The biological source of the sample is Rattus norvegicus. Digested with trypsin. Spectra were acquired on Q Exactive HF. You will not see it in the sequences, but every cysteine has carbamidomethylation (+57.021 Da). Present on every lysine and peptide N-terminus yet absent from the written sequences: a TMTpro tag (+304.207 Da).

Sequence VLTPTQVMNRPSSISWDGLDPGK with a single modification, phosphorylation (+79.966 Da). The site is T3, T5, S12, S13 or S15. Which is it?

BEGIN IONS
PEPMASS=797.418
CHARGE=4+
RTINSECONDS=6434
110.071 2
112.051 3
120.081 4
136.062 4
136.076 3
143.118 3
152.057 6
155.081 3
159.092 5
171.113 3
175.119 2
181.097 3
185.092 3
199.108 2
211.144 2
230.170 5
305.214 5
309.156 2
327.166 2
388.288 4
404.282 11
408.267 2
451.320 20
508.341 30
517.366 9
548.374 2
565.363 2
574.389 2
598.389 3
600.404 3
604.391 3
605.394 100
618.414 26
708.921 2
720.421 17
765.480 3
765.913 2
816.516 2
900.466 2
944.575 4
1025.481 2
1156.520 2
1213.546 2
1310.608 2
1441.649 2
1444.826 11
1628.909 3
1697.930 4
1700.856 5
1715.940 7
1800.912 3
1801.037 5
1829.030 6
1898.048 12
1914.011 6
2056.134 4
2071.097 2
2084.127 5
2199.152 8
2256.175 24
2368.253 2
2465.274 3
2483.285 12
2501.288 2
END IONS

The observation of b13 at 1715.940 and b14 at 1829.030 is consistent with S15 and inconsistent with S13. The assignment to S15 agrees with b12 at 1628.909, b13 at 1715.940 and b14 at 1829.030, while the assignment to S12 does not. There is a fit between b10 at 1444.826, b13 at 1715.940 and b14 at 1829.030 and S15, and none between b10 at 1444.826, b13 at 1715.940 and b14 at 1829.030 and T5. The site is S15, that is, VLTPTQVMNRPSSIS[+79.9663]WDGLDPGK.

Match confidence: 0.90
Competing matches: VLTPTQVMNRPSS[+79.9663]ISWDGLDPGK (0.05)
Fragment matches (first sequence): 143.118 internal GL-CO, 155.081 internal PG, 159.092 imm(W), 171.113 internal GL, 181.097 internal TP-H2O, 185.092 internal PS, 199.108 internal TP, 305.214 whole tag, 309.156 internal PTQ-H2O, 327.166 internal PTQ, 404.282 b1, 451.320 y1, 508.341 y2, 517.366 b2, 600.404 b3-H2O, 605.394 y3, 618.414 b3, 720.421 y4, 816.516 b5, 944.575 b6, 1444.826 b10, 1628.909 b12, 1697.930 b13-H2O, 1715.940 b13, 1801.037 a14, 1829.030 b14, 1898.048 b15-H3PO4, 2084.127 b16-H3PO4, 2199.152 b17-H3PO4, 2256.175 b18-H3PO4